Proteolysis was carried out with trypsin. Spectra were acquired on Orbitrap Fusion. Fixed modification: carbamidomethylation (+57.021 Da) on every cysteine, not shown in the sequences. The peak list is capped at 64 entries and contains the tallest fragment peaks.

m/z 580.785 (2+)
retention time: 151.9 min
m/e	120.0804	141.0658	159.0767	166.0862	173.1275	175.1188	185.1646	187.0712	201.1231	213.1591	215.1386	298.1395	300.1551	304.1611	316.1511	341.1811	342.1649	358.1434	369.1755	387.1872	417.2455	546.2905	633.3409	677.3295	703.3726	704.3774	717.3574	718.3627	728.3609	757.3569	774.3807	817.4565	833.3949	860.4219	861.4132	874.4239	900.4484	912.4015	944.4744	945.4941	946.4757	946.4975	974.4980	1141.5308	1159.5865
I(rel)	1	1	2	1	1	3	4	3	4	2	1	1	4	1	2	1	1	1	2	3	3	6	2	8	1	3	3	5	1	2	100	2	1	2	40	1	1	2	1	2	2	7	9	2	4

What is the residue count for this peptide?
Length: 10 residues.

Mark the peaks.
  159.0767 a2
  173.1275 internal LS-CO
  175.1188 y1
  187.0712 b2
  201.1231 internal LS
  298.1395 internal DLS-H2O
  300.1551 b3
  304.1611 y2
  316.1511 internal DLS
  358.1434 internal PME
  369.1755 b4-H2O
  387.1872 b4
  417.2455 y3
  546.2905 y4
  677.3295 y5
  757.3569 y6-NH3
  774.3807 y6
  861.4132 y7
  974.4980 y8

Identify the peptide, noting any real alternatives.
* ADLSPMELER (confidence 0.99)